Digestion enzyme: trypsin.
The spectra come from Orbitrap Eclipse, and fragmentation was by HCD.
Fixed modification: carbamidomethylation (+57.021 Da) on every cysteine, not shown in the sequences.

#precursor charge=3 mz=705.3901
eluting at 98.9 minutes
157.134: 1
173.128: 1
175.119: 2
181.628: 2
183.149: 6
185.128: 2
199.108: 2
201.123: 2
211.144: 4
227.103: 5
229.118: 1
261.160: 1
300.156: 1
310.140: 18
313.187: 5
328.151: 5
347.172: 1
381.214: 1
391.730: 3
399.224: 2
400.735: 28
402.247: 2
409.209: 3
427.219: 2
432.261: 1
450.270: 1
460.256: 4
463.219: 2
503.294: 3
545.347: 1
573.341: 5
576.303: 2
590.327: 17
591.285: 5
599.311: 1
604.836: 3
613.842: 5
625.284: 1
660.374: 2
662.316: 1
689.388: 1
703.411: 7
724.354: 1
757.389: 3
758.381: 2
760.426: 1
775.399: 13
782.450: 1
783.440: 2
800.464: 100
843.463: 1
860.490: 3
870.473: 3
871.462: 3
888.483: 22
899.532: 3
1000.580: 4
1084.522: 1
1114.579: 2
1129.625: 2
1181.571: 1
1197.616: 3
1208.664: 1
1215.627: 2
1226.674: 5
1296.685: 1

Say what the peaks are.
175.119: y1
402.247: y3
503.294: y4
590.327: y5
703.411: y6
800.464: y7
400.735: y7++
899.532: y8
450.270: y8++
1000.580: y9
1129.625: y10
1226.674: y11
613.842: y11++
185.128: b2
313.187: b3
460.256: b4
573.341: b5
660.374: b6
775.399: b7
888.483: b8
1114.579: b10
1215.627: b11
782.450: y7-H2O
783.440: y7-NH3
391.730: y7-H2O++
1208.664: y11-H2O
604.836: y11-H2O++
757.389: b7-H2O
870.473: b8-H2O
871.462: b8-NH3
1197.616: b11-H2O
1296.685: b12-H2O
157.134: a2
432.261: a4
545.347: a5
860.490: a8
173.128: internal LS-CO
183.149: internal IP-CO
199.108: internal PE-CO
201.123: internal LS
211.144: internal IP
227.103: internal PE
229.118: internal DI
261.160: internal FL
310.140: internal PET-H2O
328.151: internal PET
347.172: internal AQF
399.224: internal PLST
427.219: internal PETV
463.219: internal FLSD

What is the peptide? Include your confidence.
* IAQFLSDIPETVPLSTINR | firm

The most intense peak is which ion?
m/z 800.464 is labelled y7, which refers to the last 7 residues (PLSTINR), charge 1+.

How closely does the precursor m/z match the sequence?
The calculated m/z is 705.3879, so the error is +3.1 ppm.

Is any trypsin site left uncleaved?
The peptide contains none.

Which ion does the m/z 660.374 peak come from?
The ion b6 gives the peak at m/z 660.374; it corresponds to the first 6 residues (IAQFLS), charge 1+.